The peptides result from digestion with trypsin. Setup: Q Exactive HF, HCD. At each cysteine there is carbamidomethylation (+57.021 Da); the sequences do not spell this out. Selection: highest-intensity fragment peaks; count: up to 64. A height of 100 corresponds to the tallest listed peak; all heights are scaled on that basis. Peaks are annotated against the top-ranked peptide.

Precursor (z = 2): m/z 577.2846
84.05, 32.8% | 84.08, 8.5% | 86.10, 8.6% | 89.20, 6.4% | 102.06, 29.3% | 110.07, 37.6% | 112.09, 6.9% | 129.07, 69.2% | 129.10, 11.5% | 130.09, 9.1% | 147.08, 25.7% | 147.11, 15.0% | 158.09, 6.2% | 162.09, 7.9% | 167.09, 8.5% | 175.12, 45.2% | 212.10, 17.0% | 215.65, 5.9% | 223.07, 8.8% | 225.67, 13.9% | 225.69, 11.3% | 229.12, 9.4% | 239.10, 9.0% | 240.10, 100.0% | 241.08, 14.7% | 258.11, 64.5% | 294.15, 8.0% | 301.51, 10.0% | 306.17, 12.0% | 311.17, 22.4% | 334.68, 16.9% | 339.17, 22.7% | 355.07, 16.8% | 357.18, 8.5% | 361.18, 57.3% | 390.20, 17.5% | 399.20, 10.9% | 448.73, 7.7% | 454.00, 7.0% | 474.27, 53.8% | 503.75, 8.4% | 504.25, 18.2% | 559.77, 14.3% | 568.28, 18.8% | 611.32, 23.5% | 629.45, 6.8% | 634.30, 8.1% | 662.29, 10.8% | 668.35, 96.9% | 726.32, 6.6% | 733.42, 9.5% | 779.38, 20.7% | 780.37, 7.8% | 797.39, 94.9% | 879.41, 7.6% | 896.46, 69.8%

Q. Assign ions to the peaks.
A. y(1) +R at 175.12 | y(3) +GE at 361.18 | y(4) +L at 474.27 | y(5) +H at 611.32 | y(5)^2+ at 306.17 | y(6) +G at 668.35 | y(6)^2+ at 334.68 | y(7) +E at 797.39 | y(7)^2+ at 399.20 | y(8) +V at 896.46 | y(8)^2+ at 448.73 | b(2) +EQ at 258.11 | b(3) +V at 357.18 | y(1)-17 at 158.09 | y(7)-18 at 779.38 | y(7)-17 at 780.37 | y(7)-18^2+ at 390.20 | y(9)-18^2+ at 503.75 | y(9)-17^2+ at 504.25 | b(2)-18 at 240.10 | b(2)-17 at 241.08 | b(3)-18 at 339.17 | b(6)-18 at 662.29 | a(1) at 102.06 | p-18^2+ at 568.28 | internal-VE at 229.12 | imm(E-18) at 84.05 | imm(L/I) at 86.10 | imm(H) at 110.07 | imm(R-17) at 112.09

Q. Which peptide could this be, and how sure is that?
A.
#1 EQVEGHLGER, near certain

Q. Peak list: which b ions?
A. b2 and b3.

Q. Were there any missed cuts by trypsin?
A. There are none.

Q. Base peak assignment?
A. The peak at m/z 240.10 belongs to b(2)-18, i.e. the first 2 residues (EQ), charge 1+ after loss of water.

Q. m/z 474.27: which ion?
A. At m/z 474.27 the ion is y(4), which denotes the last 4 residues (LGER), charge 1+.